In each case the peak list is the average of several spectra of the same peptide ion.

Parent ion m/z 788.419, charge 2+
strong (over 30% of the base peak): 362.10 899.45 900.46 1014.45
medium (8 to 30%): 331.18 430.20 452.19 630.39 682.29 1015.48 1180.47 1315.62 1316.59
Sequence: M[Oxidation]ITSLDPGDSIVIAK [99%]
Mods: oxidation on M1; Formula: C68H118N16O24S; Calculated monoisotopic mass: 1574.8226 Da; Intensity explained: 86%; From protein: Phosphoenolpyruvate carboxylase 2 (PEP4, P51059); Residues: 84-98; Residues the ladder does not order: M1-I2, S4-L5, P7-D9, S10-I11, I13-K15
Peak assignments:
y3 331.18
b3 362.10
y4 430.20
y6 630.39
y9 899.45
y9 M+1 900.46
y10 1014.45
y10 M+1 1015.48
y13 1315.62
y13 M+1 1316.59

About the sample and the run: The sample analysed here came from Zea mays. Acquired with HCD fragmentation. Fragment m/z values are accurate only to about 0.5.